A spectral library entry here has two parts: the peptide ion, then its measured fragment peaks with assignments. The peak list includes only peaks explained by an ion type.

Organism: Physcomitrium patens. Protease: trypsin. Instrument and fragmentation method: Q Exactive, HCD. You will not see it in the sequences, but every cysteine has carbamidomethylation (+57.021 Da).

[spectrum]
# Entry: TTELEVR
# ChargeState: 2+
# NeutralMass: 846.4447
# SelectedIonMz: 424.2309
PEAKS
(102.055 350) Imm-E
(175.107 420) a2
(175.120 838) y1
(185.094 457) b2-H2O
(203.102 329) b2
(274.187 292) y2
(516.315 522) y4
(645.358 1000) y5
(746.395 269) y6
Chance of being right: 0.99

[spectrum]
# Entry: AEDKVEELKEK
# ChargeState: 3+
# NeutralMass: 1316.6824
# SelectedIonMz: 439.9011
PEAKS
(102.055 359) Imm-E
(129.102 1000) y1-H2O
(130.086 113) y1-NH3
(147.112 219) y1
(173.092 422) a2
(201.087 249) b2
(258.144 205) y2-H2O
(259.171 206) y4²⁺
(276.154 130) y2
(501.792 113) y8²⁺
(517.334 104) y4
(559.311 398) y9²⁺
(614.824 382) y10-H2O²⁺
(623.825 144) y10²⁺
(646.375 130) y5
(775.424 219) y6
(874.490 148) y7
Chance of being right: 0.99

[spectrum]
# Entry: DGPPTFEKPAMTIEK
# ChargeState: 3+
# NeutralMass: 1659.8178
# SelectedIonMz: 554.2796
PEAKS
(120.081 218) Imm-F
(129.102 790) y1-H2O
(130.086 210) y1-NH3
(145.061 308) a2
(147.113 232) y1
(171.112 149) internal PT-CO
(173.056 212) b2
(199.107 150) internal PT
(252.096 155) b3-H2O
(258.146 151) y2-H2O
(276.156 203) y2
(395.212 371) y7²⁺
(475.216 175) internal PTFE
(490.289 148) y4
(496.928 446) y13³⁺
(497.263 514) y13³⁺ isotope
(597.317 170) y10²⁺
(647.837 313) y11²⁺
(696.366 1000) y12²⁺
(744.886 164) y13²⁺
(771.414 171) y7-H2O
(789.418 616) y7
Chance of being right: 0.99

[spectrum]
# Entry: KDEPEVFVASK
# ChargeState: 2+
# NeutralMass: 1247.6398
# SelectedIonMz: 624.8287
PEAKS
(101.108 153) a1
(120.081 210) Imm-F
(129.102 1000) y1-H2O
(130.086 149) y1-NH3
(147.113 221) y1
(226.118 286) b2-H2O
(227.103 256) b2-NH3
(234.144 465) y2
(244.130 230) b2
(305.181 437) y3
(326.172 138) internal PEV
(355.161 182) b3-H2O
(356.149 113) b3-NH3
(373.171 343) b3
(404.249 195) y4
(551.320 175) y5
(615.827 146) precursor-H2O²⁺
(616.320 217) precursor-NH3²⁺
(650.384 99) y6
(698.327 202) b6
(845.411 225) b7
(876.485 634) y8
(944.466 154) b8
(987.512 123) y9-H2O
(1005.529 186) y9
(1120.545 319) y10
Chance of being right: 0.99